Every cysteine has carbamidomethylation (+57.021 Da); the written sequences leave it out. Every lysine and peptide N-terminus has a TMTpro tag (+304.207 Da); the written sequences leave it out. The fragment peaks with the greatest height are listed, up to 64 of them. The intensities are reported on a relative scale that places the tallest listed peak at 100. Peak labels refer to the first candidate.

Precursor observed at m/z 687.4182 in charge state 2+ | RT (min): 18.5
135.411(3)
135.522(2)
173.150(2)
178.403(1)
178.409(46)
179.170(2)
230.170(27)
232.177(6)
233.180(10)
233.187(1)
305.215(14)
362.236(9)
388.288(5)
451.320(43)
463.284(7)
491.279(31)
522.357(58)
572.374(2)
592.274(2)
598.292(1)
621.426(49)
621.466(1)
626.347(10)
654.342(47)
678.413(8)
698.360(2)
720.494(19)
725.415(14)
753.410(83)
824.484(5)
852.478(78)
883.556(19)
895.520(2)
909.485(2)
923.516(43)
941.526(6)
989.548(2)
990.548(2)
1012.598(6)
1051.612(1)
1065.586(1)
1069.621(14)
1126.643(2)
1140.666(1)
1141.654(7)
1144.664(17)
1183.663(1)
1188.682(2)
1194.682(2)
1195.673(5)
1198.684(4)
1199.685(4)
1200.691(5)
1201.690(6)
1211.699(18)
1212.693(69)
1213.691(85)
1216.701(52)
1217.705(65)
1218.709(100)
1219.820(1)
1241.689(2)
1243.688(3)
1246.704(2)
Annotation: 305.215 is whole tag; 362.236 is b1; 451.320 is y1; 463.284 is a2; 491.279 is b2; 522.357 is y2; 621.426 is y3; 626.347 is a3; 654.342 is b3; 678.413 is precursor-H2O^2; 720.494 is y4; 725.415 is a4; 753.410 is b4; 824.484 is a5; 852.478 is b5; 883.556 is y5; 895.520 is a6; 923.516 is b6; 1012.598 is y6
Interpretation: GEYVVAK
Probability correct: 99%
Mods: only the fixed ones
Source protein: NADH dehydrogenase [ubiquinone] iron-sulfur protein 7, mitochondrial (NDUFS7, O75251)
Species: Homo sapiens
Precursor neutral mass: 1372.822 Da
Residues the ladder does not order: none

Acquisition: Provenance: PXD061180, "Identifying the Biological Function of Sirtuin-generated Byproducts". Sample origin: Homo sapiens. Sample details: strain: HCT116; material: cell lysate; extract: soluble fraction after 48-58 °C heat gradient; multiplexed treatments: water control, O-acetyl-ADP-ribose, ADP-ribose, nicotinamide, NAD, AMP (1 mM each). Enzyme used for proteolysis: trypsin. These are HCD spectra acquired on Orbitrap Fusion Lumos.